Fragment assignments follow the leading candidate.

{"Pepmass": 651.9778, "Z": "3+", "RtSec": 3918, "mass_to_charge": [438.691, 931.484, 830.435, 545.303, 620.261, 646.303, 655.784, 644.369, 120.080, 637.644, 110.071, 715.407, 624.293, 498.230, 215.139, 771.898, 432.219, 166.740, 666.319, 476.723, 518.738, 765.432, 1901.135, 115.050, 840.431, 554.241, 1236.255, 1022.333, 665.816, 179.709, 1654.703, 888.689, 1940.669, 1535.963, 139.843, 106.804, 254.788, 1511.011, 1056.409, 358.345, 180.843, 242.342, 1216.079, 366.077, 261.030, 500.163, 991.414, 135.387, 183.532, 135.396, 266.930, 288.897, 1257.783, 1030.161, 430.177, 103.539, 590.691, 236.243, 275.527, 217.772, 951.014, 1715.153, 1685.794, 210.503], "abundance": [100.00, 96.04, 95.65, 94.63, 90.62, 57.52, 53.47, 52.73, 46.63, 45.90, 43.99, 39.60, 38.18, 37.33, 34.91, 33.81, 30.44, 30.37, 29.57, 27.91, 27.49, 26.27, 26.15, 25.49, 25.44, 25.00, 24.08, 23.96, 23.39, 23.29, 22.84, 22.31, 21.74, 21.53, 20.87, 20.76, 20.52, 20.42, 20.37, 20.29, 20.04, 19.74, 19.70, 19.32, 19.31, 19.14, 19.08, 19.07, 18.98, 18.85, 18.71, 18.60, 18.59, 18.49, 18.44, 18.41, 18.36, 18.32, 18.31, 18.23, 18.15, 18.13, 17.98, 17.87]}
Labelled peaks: y3 432.219, y4 545.303, y5 644.369, y6 715.407, y7 830.435, y8 931.484, y11²⁺ 665.816, y13²⁺ 771.898, y14²⁺ 840.431, b1 115.050, b5 624.293, b7²⁺ 438.691, b10²⁺ 620.261, b11²⁺ 655.784, prec-NH3³⁺ 646.303, immonium H 110.071, immonium F 120.080, y11²⁺ M+1 666.319
Hits:
#1 [Carbamyl]-AC[Carbamidomethyl]HLVHDFTDAVIQER	confident, 99%
Modifications: carbamylation on the N-terminus and carbamidomethylation on C2
Molecular formula: C83H128N26O27S
Precursor error: -2.4 ppm
Intensity explained: 49%
Backbone bonds with an ion: 11 of 15
Protein match: Cytochrome P450 4F11 (CYP4F11, Q9HBI6)
Location: 259-274
Species: Homo sapiens
Precursor neutral mass: 1952.912 Da

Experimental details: Species: Homo sapiens. Recorded for this sample: clinical group: histologically normal; time: adult; material: liver; extract: basic reversed-phase peptide fractionation; method: basic reversed-phase fractionation, LTQ Orbitrap Velos; fraction: 11. The digest was prepared with trypsin. Fragmentation technique: HCD.